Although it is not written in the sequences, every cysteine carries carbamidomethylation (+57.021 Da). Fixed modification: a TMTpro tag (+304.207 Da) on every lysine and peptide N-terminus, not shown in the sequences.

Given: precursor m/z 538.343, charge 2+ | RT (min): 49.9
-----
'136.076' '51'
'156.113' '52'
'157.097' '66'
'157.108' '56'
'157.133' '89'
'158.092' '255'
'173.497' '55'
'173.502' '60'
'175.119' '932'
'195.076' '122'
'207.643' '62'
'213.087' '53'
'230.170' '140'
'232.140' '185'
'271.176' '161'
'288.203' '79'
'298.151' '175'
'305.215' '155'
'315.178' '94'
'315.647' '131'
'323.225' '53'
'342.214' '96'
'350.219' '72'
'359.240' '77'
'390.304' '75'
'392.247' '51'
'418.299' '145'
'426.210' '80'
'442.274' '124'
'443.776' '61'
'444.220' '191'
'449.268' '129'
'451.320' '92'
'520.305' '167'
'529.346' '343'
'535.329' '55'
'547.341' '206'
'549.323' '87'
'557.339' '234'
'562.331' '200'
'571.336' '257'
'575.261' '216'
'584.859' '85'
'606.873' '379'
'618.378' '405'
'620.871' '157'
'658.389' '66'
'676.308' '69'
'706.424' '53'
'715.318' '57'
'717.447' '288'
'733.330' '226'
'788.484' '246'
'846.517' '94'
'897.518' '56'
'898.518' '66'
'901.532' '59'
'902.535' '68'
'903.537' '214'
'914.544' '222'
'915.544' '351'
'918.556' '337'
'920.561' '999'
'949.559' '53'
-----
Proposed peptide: LEAVALR (0.99)
Modified residues: only the fixed ones | Explained intensity: 34% | Cleavages seen: 6 of 6 | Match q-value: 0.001 | Measured neutral mass: 1074.671 Da | Order taken from the database: none
Fragment matches:
-----
'136.076' '51' "?"
'156.113' '52' "?"
'157.097' '66' "?"
'157.108' '56' "y1-H2O"
'157.133' '89' "?"
'158.092' '255' "y1-NH3"
'173.497' '55' "?"
'173.502' '60' "?"
'175.119' '932' "y1"
'195.076' '122' "?"
'207.643' '62' "?"
'213.087' '53' "?"
'230.170' '140' "?"
'232.140' '185' "?"
'271.176' '161' "y2-NH3"
'288.203' '79' "y2"
'298.151' '175' "?"
'305.215' '155' "cleaved tag"
'315.178' '94' "?"
'315.647' '131' "?"
'323.225' '53' "?"
'342.214' '96' "y3-NH3"
'350.219' '72' "?"
'359.240' '77' "y3"
'390.304' '75' "a1"
'392.247' '51' "?"
'418.299' '145' "b1"
'426.210' '80' "?"
'442.274' '124' "?"
'443.776' '61' "?"
'444.220' '191' "?"
'449.268' '129' "?"
'451.320' '92' "?"
'520.305' '167' "?"
'529.346' '343' "y5"
'535.329' '55' "?"
'547.341' '206' "b2"
'549.323' '87' "?"
'557.339' '234' "?"
'562.331' '200' "?"
'571.336' '257' "?"
'575.261' '216' "?"
'584.859' '85' "?"
'606.873' '379' "?"
'618.378' '405' "b3"
'620.871' '157' "?"
'658.389' '66' "y6"
'676.308' '69' "?"
'706.424' '53' "?"
'715.318' '57' "?"
'717.447' '288' "b4"
'733.330' '226' "?"
'788.484' '246' "b5"
'846.517' '94' "?"
'897.518' '56' "?"
'898.518' '66' "?"
'901.532' '59' "?"
'902.535' '68' "?"
'903.537' '214' "?"
'914.544' '222' "?"
'915.544' '351' "?"
'918.556' '337' "?"
'920.561' '999' "?"
'949.559' '53' "?"
-----

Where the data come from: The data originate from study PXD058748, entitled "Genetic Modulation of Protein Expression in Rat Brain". The sample is from Rattus norvegicus. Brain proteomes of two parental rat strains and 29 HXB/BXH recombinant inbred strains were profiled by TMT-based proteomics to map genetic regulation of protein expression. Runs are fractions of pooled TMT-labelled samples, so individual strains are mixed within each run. Sample conditions: material: whole brain. Proteins were subjected to digestion with trypsin. Instrument and fragmentation method: Orbitrap Fusion, HCD.